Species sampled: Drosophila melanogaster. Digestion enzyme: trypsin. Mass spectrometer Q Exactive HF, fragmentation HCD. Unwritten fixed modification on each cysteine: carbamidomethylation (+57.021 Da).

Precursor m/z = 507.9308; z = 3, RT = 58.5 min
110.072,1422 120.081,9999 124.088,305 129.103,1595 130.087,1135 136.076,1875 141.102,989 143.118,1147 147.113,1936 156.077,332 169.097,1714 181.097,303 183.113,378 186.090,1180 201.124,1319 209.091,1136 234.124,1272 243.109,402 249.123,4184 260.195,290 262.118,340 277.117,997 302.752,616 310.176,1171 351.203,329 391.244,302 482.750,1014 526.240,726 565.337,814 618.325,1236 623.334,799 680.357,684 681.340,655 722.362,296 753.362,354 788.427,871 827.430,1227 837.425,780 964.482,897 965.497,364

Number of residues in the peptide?
13 residues.

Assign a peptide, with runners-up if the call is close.
FEPALHFDVGVYK
Match probability: 0.99

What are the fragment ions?
147.113  y1+
310.176  y2+
565.337  y5+
680.357  y6+
827.430  y7+
964.482  y8+
482.750  y8++
623.334  y11++
277.117  b2+
129.103  y1-H2O+
130.087  y1-NH3+
249.123  a2+
141.102  internal PA-CO
169.097  internal PA
110.072  immonium H
120.081  immonium F
136.076  immonium Y